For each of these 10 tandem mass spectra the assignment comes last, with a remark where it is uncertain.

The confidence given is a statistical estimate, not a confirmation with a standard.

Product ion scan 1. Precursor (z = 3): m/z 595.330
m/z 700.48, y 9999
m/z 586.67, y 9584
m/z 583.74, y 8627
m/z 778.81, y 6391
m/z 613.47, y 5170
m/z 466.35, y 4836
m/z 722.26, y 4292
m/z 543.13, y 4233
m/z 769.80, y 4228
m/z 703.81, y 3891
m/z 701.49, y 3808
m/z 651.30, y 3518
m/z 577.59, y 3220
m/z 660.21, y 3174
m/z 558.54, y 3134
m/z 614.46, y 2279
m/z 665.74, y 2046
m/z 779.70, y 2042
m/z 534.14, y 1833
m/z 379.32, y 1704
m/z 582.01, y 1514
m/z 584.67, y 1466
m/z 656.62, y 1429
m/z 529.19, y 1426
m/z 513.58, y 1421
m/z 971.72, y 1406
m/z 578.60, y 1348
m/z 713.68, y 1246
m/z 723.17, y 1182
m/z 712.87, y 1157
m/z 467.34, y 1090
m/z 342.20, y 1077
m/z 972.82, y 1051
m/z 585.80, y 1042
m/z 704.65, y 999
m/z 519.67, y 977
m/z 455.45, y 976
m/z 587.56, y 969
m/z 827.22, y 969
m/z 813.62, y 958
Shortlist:
#1 LDILKPW[Trp->Kynurenin]TLSFSFGR (confidence 85%)
#2 other (confidence 15%)
Peak identities: 379.32 -> y3, 455.45 -> b4, 466.35 -> y4, 467.34 -> y4 M+1, 519.67 -> y13 3+, 534.14 -> b9-H2O 2+, 543.13 -> b9 2+, 577.59 -> b10-H2O 2+, 586.67 -> b10 2+, 613.47 -> y5, 614.46 -> y5 M+1, 656.62 -> y11-H2O 2+, 660.21 -> b11 2+, 665.74 -> y11 2+, 700.48 -> y6, 701.49 -> y6 M+1, 703.81 -> b12 2+, 722.26 -> y12 2+, 778.81 -> y13 2+, 813.62 -> y7, 827.22 -> y14-H2O 2+, 971.72 -> b8, 972.82 -> b8 M+1

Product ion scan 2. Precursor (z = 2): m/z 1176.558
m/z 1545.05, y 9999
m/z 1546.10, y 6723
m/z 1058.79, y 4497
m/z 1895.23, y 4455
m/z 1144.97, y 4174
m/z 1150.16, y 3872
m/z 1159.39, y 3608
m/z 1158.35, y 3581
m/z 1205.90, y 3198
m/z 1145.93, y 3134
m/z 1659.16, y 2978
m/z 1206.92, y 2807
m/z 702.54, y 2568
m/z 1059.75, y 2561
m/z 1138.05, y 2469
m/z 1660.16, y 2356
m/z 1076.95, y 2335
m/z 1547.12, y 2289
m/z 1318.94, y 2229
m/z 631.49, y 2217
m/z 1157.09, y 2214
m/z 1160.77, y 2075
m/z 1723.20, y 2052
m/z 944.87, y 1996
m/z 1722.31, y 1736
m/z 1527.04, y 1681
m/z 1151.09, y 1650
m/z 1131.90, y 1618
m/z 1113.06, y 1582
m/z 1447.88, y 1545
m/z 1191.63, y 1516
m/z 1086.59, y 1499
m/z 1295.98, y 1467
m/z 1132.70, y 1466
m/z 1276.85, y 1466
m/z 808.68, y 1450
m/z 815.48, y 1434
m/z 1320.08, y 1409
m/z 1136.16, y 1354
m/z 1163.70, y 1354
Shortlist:
#1 AETYTQNPELFNELAN[Deamidated]GQSPK (confidence 80%)
#2 AETYTQNPELFNELANGQ[Deamidated]SPK (confidence 10%)
Peak identities, assuming the first: 631.49 -> y6, 702.54 -> y7, 808.68 -> b7, 815.48 -> y8, 944.87 -> y9 or y17 2+, 1058.79 -> y10, 1059.75 -> y10 M+1, 1076.95 -> y19 2+, 1205.90 -> y11, 1206.92 -> y11 M+1, 1276.85 -> b11-H2O, 1318.94 -> y12, 1320.08 -> y12 M+1, 1447.88 -> y13, 1527.04 -> y14-H2O, 1545.05 -> y14, 1546.10 -> y14 M+1, 1659.16 -> y15, 1660.16 -> y15 M+1

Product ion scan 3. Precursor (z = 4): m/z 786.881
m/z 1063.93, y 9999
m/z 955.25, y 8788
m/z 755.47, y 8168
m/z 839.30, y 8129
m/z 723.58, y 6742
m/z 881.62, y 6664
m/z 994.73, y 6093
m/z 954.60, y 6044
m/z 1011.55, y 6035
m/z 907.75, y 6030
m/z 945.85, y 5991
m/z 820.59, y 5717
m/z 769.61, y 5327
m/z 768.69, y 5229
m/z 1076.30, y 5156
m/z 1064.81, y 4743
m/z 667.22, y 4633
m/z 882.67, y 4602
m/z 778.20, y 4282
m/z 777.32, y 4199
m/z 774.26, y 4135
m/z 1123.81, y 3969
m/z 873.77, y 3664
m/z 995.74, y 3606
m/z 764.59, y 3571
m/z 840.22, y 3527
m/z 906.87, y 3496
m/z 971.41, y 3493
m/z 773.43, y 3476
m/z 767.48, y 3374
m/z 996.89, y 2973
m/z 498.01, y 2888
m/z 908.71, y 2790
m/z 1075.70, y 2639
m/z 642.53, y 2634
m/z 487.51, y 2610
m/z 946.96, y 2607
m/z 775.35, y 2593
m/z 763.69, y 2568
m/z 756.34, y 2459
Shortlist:
#1 RQEEVPAAHGQESSGLSSGLESSGFESKPR at M+1 (confidence 45%)
#2 RQEEVPAAHGQ[Deamidated]ESSGLSSGLESSGFESKPR (confidence 30%)
#3 other (confidence 25%)
Peak identities, assuming the first: 487.51 -> y4, 498.01 -> y9 2+, 642.53 -> b5, 667.22 -> b12 2+, 755.47 -> y22 3+, 763.69 -> y6, 820.59 -> y7, 839.30 -> b16 2+, 881.62 -> b8, 906.87 -> y18 2+, 907.75 -> y8, 908.71 -> y8 M+1, 954.60 -> b19 2+, 971.41 -> y19 2+, 994.73 -> y9, 995.74 -> y9 M+1, 1063.93 -> y21 2+, 1075.70 -> b10 or b21 2+, 1123.81 -> y10

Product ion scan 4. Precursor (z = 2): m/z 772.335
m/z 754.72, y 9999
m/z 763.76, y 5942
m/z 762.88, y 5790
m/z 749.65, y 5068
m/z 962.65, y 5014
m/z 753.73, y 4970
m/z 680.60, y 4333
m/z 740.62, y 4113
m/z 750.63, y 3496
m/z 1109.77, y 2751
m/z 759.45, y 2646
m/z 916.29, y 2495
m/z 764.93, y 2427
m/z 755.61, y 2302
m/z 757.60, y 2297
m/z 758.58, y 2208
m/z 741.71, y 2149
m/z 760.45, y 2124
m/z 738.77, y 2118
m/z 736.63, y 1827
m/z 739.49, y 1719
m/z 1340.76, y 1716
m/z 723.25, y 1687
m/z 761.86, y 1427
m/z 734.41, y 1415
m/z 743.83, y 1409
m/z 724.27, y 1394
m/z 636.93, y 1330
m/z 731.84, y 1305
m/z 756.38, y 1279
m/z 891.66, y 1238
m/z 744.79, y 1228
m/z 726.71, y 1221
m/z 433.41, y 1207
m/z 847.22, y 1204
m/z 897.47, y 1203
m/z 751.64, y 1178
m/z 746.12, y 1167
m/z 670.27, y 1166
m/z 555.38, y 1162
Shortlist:
#1 LASYM[Oxidation]GEEDVNN[Deamidated]GK (confidence 80%)
#2 LASYM[Oxidation]GEEDVN[Deamidated]NGK (confidence 10%)
Peak identities, assuming the first: 433.41 -> y4, 555.38 -> y10 2+, 636.93 -> y11 2+, 680.60 -> y12 2+, 759.45 -> y7-NH3, 763.76 -> precursor-H2O 2+, 897.47 -> b8, 962.65 -> y9, 1109.77 -> y10, 1340.76 -> b12

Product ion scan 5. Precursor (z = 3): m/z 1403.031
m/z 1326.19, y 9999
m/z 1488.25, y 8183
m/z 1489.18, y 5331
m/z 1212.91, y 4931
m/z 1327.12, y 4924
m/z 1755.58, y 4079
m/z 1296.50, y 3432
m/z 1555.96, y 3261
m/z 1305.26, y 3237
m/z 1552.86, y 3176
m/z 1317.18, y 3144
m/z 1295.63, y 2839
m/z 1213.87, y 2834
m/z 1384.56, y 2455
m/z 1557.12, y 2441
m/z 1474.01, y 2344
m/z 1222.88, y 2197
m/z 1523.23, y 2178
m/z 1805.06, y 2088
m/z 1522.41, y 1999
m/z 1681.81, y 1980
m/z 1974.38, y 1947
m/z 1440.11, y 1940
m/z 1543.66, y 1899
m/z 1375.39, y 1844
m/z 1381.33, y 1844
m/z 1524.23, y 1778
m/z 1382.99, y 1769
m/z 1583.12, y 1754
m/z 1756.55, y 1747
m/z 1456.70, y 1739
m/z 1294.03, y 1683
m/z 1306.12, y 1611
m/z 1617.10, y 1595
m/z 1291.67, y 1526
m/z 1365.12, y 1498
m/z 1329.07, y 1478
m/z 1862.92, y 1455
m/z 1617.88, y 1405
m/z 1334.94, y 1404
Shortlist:
#1 LGAAGLDVFEEEPQVPQELLGM[Oxidation]DN[Deamidated]VVLLPHVGSGTWDTR at M+1 (confidence 35%)
#2 LGAAGLDVFEEEPQVPQ[Deamidated]ELLGM[Oxidation]DNVVLLPHVGSGTWDTR at M+1 (confidence 10%)
#3 other (confidence 55%)
Peak identities, assuming the first: 1326.19 -> y24 2+, 1365.12 -> y38 3+, 1384.56 -> b26 2+, 1440.11 -> y26 2+, 1456.70 -> b14, 1488.25 -> y27 2+, 1552.86 -> y28 2+, 1555.96 -> b15, 1557.12 -> b15 M+1, 1617.10 -> y29 2+, 1681.81 -> y30 2+, 1755.58 -> y31 2+, 1805.06 -> y32 2+

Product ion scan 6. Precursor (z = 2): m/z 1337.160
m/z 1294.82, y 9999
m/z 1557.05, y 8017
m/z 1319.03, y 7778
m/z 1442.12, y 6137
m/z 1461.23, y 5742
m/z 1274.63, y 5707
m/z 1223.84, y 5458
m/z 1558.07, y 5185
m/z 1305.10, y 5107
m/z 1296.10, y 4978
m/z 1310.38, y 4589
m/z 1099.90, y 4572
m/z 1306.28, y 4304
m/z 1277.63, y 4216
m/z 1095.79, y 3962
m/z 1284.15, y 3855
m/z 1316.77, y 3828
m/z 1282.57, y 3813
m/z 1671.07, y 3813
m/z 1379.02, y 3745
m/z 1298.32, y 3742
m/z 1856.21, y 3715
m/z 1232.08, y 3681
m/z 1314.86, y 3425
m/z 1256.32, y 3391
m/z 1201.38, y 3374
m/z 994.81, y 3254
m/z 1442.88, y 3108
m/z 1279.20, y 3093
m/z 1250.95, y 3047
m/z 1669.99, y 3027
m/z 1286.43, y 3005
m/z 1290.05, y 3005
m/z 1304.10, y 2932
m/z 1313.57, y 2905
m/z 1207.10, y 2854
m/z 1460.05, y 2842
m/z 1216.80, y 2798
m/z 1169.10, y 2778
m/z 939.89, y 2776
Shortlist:
#1 LAATNALYNALDFAQTNFDNTVER at M+1 (confidence 80%)
#2 other (confidence 20%)
Peak identities: 994.81 -> y8, 1095.79 -> y9, 1099.90 -> b11-NH3, 1223.84 -> y10, 1232.08 -> b12, 1294.82 -> y11, 1379.02 -> b13, 1442.12 -> y12, 1557.05 -> y13, 1558.07 -> y13 M+1, 1669.99 -> y14, 1671.07 -> y14 M+1

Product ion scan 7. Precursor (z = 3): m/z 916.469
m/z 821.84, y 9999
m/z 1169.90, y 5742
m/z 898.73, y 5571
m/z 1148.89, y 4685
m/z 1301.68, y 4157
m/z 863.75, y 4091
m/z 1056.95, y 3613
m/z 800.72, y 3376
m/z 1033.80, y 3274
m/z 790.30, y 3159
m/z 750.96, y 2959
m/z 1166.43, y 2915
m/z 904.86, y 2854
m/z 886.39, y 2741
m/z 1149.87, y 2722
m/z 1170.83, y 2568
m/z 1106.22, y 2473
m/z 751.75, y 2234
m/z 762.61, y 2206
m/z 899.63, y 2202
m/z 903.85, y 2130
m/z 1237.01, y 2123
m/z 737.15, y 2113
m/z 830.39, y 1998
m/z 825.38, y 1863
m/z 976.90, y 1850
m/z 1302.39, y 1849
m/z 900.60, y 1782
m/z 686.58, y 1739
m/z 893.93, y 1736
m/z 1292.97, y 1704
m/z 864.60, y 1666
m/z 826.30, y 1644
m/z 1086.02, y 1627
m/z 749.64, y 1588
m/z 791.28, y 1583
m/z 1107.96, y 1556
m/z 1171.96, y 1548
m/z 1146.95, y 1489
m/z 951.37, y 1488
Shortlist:
#1 HGLDLLIEDYPYAVDGLNLW[Dioxidation]SALK (confidence 35%)
#2 other (confidence 65%)
Peak identities: 749.64 -> y6, 762.61 -> b7, 790.30 -> y14 2+, 800.72 -> b14 2+, 863.75 -> y7, 864.60 -> y7 M+1, 976.90 -> y8, 1033.80 -> y9, 1056.95 -> b19 2+, 1148.89 -> y10, 1149.87 -> y10 M+1, 1169.90 -> b10, 1170.83 -> b10 M+1

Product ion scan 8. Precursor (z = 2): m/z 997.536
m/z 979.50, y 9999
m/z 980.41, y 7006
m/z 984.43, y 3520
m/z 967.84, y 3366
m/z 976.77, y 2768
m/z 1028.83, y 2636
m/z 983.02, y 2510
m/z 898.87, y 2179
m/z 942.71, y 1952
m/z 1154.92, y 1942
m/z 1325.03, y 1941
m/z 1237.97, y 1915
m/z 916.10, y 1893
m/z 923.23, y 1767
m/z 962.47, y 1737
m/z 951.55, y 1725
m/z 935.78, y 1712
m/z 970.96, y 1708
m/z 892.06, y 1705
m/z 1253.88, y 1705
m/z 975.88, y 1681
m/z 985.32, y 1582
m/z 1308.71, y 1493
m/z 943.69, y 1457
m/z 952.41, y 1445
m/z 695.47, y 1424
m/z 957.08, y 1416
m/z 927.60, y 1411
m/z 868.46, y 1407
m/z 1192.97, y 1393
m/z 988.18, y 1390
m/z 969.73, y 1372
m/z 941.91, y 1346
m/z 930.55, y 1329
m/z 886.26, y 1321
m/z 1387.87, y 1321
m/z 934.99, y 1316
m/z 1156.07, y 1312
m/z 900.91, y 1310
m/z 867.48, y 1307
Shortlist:
#1 NQAELIAVQFIAEMFLR at M+1 (confidence 45%)
#2 MAPPPLRPTFSISPFAHK (confidence 10%)
#3 other (confidence 45%)
Peak identities, assuming the first: 695.47 -> y5, 967.84 -> b9, 988.18 -> precursor-H2O 2+, 1154.92 -> y9, 1156.07 -> y9 M+1, 1253.88 -> y10, 1325.03 -> y11

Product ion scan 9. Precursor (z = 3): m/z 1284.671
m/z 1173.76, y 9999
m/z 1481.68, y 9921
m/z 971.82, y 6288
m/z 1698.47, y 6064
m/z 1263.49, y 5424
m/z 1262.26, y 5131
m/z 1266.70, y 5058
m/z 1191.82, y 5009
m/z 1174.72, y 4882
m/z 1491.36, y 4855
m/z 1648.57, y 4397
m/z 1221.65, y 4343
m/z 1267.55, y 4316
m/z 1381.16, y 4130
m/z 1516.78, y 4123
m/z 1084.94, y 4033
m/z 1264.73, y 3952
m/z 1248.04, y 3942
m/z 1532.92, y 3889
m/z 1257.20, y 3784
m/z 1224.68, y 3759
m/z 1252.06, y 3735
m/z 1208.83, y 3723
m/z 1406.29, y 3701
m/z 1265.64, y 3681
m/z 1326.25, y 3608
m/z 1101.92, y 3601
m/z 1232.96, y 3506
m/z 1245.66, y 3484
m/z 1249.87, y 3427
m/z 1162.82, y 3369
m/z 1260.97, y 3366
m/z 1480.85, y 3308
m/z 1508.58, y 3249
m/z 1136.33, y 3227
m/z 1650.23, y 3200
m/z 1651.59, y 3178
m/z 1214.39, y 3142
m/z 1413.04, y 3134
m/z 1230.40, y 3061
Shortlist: unidentified

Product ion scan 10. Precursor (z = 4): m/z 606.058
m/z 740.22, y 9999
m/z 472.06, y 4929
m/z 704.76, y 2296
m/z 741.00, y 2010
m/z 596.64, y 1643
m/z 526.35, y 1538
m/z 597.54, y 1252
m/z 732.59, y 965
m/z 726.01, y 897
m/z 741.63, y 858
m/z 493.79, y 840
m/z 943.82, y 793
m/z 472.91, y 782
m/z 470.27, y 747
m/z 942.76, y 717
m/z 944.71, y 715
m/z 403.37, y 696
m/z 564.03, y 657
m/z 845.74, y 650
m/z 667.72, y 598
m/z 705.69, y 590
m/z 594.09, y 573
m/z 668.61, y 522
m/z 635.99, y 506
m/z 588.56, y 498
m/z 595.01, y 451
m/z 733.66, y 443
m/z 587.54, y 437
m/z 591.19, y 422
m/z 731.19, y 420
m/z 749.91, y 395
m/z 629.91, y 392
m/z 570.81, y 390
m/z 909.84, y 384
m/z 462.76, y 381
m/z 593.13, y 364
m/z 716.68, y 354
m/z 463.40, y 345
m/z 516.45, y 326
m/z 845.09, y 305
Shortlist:
#1 ISEERHPAEGTEAAPLESIEVR at M+1 (confidence 90%)
Peak identities: 403.37 -> y3, 472.06 -> y8 2+, 493.79 -> b14 3+, 516.45 -> y4, 526.35 -> b15 3+, 704.76 -> b13 2+, 732.59 -> y6, 733.66 -> y6 M+1, 740.22 -> b14 2+, 845.09 -> b16 2+, 845.74 -> y7, 909.84 -> b17 2+, 942.76 -> y8

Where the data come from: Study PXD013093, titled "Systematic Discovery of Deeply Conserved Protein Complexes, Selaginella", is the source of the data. The sample was obtained from Selaginella moellendorffii. The digestion used trypsin. The measurements were made on Orbitrap Fusion Lumos. Fragment tolerance: 0.5 m/z.